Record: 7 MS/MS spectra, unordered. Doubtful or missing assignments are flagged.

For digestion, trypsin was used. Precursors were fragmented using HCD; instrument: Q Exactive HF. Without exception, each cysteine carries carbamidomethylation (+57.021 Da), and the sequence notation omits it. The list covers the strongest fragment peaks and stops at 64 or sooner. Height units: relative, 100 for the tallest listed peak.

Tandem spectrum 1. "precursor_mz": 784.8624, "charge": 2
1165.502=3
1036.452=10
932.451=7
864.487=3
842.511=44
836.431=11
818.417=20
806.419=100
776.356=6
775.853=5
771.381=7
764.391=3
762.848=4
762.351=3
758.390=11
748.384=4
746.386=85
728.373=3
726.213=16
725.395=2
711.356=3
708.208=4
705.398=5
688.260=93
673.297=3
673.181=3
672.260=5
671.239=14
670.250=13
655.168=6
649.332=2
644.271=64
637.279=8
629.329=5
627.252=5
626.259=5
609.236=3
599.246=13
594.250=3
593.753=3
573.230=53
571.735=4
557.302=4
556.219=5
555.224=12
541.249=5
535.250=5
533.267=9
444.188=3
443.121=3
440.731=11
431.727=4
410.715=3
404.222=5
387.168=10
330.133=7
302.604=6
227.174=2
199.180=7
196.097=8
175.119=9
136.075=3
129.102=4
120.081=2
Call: LLSGEDVGQDEGATR plus a sodium ion in place of a proton (+21.982 Da), site not determined (confidence 35%)
Marked peaks:
175.119 → y1
404.222 → y4
533.267 → y5
776.356 → y7
932.451 → y9
227.174 → b2
637.279 → b6
1036.452 → b10
1165.502 → b11
199.180 → a2
775.853 → precursor-18^2

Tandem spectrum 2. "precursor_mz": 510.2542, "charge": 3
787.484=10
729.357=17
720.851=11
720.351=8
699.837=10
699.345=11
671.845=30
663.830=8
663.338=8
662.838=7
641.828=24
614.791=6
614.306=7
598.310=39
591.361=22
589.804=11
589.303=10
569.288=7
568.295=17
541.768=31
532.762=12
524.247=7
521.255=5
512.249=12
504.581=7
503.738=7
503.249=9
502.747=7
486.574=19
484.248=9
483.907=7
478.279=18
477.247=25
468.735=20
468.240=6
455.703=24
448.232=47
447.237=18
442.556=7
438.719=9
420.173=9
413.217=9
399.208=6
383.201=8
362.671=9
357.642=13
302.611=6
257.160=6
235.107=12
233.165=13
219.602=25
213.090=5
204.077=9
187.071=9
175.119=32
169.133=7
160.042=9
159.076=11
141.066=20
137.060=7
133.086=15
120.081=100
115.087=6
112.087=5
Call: ADFLEQPVLGFVR + a calcium ion in place of two protons (+37.947 Da) (site open) (confidence 90%)
Marked peaks:
175.119 → y1
478.279 → y4
591.361 → y5
787.484 → y7
541.768 → y9^2
598.310 → y10^2
399.208 → y10^3
671.845 → y11^2
448.232 → y11^3
729.357 → y12^2
486.574 → y12^3
187.071 → b2
257.160 → y2-17
532.762 → y9-18^2
589.303 → y10-18^2
662.838 → y11-18^2
663.338 → y11-17^2
720.351 → y12-18^2
720.851 → y12-17^2
159.076 → a2
504.581 → precursor-17^3
112.087 → R-17 immonium
120.081 → F immonium
589.804 → y10-18^2 13C

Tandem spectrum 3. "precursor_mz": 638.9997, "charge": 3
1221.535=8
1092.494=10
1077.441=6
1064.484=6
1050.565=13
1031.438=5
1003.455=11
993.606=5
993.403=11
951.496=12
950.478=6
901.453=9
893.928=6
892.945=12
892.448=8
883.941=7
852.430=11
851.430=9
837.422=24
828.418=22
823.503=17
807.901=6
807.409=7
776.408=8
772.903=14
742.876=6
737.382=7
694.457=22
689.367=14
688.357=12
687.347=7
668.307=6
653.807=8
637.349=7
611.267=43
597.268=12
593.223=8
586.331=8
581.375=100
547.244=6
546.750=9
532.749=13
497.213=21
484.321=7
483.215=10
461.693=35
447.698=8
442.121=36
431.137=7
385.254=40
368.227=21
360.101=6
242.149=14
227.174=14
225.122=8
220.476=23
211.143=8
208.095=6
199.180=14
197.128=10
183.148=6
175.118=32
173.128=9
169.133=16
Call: LQEAAELEAVELPVPIR, carrying a calcium ion in place of two protons (+37.947 Da) at an undetermined site (confidence 90%)
Marked peaks:
175.118 → y1
385.254 → y3
484.321 → y4
581.375 → y5
694.457 → y6
823.503 → y7
993.606 → y9
737.382 → y13^2
772.903 → y14^2
837.422 → y15^2
901.453 → y16^2
242.149 → b2
1092.494 → b10
1221.535 → b11
368.227 → y3-17
828.418 → y15-18^2
892.448 → y16-18^2
892.945 → y16-17^2
225.122 → b2-17
1064.484 → a10
169.133 → internal-PV-28
183.148 → internal-LP-28
197.128 → internal-PV
211.143 → internal-LP

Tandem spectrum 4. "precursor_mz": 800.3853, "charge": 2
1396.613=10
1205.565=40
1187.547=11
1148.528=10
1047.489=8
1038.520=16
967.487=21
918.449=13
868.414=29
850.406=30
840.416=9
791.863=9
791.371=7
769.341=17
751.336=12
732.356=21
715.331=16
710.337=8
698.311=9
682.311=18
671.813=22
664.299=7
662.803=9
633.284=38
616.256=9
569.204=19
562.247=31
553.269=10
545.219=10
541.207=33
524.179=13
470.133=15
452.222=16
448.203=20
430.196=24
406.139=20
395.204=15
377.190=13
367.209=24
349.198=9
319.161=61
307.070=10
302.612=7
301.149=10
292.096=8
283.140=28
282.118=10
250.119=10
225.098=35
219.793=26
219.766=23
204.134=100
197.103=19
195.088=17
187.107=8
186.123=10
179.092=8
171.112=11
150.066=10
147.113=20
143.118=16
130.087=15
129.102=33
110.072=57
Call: no peptide assigned

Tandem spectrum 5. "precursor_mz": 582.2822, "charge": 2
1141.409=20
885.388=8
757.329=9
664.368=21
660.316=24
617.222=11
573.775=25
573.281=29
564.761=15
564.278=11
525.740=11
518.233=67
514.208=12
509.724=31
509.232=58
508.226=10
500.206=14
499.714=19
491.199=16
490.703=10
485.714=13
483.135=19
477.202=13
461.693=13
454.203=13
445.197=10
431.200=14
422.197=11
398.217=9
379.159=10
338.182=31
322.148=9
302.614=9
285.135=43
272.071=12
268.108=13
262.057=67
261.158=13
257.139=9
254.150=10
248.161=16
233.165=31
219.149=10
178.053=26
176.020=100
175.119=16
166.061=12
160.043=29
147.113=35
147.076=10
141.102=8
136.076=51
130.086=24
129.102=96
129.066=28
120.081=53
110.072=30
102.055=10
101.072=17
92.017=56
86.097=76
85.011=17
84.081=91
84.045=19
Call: no confident match

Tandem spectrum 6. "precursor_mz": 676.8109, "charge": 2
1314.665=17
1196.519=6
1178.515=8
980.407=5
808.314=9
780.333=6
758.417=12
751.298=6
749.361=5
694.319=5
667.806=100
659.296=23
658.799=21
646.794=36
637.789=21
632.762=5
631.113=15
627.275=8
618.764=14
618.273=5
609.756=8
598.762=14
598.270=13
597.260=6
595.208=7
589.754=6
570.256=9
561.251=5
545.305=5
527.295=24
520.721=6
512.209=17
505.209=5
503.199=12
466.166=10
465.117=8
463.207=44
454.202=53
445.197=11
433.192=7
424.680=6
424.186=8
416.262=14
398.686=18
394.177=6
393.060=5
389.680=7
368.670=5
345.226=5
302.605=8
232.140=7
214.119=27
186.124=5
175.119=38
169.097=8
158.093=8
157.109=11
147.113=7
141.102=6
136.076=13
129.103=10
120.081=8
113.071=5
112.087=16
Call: VNVDEVGGEALGR, carrying a calcium ion in place of two protons (+37.947 Da) at an undetermined site (confidence 90%)
Marked peaks:
175.119 → y1
232.140 → y2
345.226 → y3
416.262 → y4
545.305 → y5
758.417 → y8
520.721 → y10^2
570.256 → y11^2
627.275 → y12^2
214.119 → b2
466.166 → b4
595.208 → b5
751.298 → b7
808.314 → b8
1178.515 → b12
157.109 → y1-18
158.093 → y1-17
527.295 → y5-18
512.209 → y10-17^2
561.251 → y11-18^2
618.273 → y12-18^2
618.764 → y12-17^2
186.124 → a2
667.806 → precursor-18^2
112.087 → R-17 immonium

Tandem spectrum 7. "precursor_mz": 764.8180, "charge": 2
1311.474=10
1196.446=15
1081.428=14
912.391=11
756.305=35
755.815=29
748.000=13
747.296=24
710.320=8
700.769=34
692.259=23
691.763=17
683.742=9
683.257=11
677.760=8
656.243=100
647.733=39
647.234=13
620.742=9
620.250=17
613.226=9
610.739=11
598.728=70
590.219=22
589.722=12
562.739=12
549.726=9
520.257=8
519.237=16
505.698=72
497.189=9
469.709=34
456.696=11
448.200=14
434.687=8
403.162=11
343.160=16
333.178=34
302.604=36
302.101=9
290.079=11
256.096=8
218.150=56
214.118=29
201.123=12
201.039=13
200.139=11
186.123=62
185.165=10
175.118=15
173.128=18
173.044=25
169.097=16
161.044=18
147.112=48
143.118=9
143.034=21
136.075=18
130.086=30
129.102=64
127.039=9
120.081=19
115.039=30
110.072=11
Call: NVELQCLDADDAK and a calcium ion in place of two protons (+37.947 Da), position not fixed by the fragments (confidence 90%)
Marked peaks:
147.112 → y1
218.150 → y2
333.178 → y3
448.200 → y4
519.237 → y5
214.118 → b2
343.160 → b3
1081.428 → b9
1196.446 → b10
1311.474 → b11
129.102 → y1-18
130.086 → y1-17
200.139 → y2-18
201.123 → y2-17
186.123 → a2
755.815 → precursor-18^2
756.305 → precursor-17^2